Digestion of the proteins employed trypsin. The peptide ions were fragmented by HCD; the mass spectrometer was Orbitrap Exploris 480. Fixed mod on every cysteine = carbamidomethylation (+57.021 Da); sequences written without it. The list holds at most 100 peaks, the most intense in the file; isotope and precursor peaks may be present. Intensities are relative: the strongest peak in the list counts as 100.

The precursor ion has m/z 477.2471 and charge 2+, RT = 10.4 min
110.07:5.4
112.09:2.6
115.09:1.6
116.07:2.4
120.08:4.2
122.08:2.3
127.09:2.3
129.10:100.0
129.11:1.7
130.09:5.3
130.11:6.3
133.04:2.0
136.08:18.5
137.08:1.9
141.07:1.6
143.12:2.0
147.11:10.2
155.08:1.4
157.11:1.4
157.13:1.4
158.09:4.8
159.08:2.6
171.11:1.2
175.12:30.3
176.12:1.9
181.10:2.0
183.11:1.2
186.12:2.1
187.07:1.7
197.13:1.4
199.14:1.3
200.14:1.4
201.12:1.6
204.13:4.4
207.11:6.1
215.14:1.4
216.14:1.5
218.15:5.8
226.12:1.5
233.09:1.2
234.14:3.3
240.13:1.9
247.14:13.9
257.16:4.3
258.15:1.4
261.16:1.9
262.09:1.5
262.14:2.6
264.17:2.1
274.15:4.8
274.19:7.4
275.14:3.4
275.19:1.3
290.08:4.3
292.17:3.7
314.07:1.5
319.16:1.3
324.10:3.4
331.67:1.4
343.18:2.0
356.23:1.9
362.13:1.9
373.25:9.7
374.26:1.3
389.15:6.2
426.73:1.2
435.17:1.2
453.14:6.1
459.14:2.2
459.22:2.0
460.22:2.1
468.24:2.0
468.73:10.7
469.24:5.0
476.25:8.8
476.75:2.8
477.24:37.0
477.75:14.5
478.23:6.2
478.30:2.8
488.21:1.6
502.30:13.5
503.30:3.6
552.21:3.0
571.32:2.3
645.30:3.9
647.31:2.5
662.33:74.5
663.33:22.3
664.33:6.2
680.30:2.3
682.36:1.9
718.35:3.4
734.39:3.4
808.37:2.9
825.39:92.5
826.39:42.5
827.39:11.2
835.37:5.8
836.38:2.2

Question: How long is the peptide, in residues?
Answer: The peptide is 7 residues long.

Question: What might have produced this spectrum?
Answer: KYCEVVR
Conf.: secure, 99%

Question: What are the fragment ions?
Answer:
| m/z | ion |
|---|---|
| 825.39 | y6 |
| 662.33 | y5 |
| 826.39 | y6 iso1 |
| 477.24 | precursor^2+ |
| 175.12 | y1 |
| 663.33 | y5 iso1 |
| 136.08 | Imm-Y |
| 477.75 | precursor^2+ iso1 |
| 502.30 | y4 |
| 827.39 | y6 iso2 |
| 468.73 | precursor-NH3^2+ |
| 373.25 | y3 |
| 274.19 | y2 |
| 389.15 | internal-CEV |
| 453.14 | internal-YCE |
| 469.24 | precursor-NH3^2+ iso1 |
| 274.15 | b2-H2O |
| 158.09 | y1-NH3 |
| 257.16 | y2-NH3 |
| 290.08 | internal-CE |
| 645.30 | y5-NH3 |
| 292.17 | b2 |
| 503.30 | y4 iso1 |
| 324.10 | internal-YC |
| 275.14 | b2-NH3 |
| 552.21 | internal-YCEV |
| 808.37 | y6-NH3 |
| 112.09 | Imm-R-NH3 |
| 680.30 | b5 |
| 264.17 | a2 |
| 133.04 | Imm-C(cam) |
| 468.24 | precursor-H2O^2+ |
| 137.08 | Imm-Y iso1 |
| 356.23 | y3-NH3 |
| 176.12 | y1 iso1 |
| 262.09 | internal-CE-CO |
| 157.11 | y1-H2O |
| 331.67 | y5^2+ |
| 275.19 | y2 iso1 |
| 374.26 | y3 iso1 |
| 199.14 | internal-VV |
| 435.17 | b3-NH3 |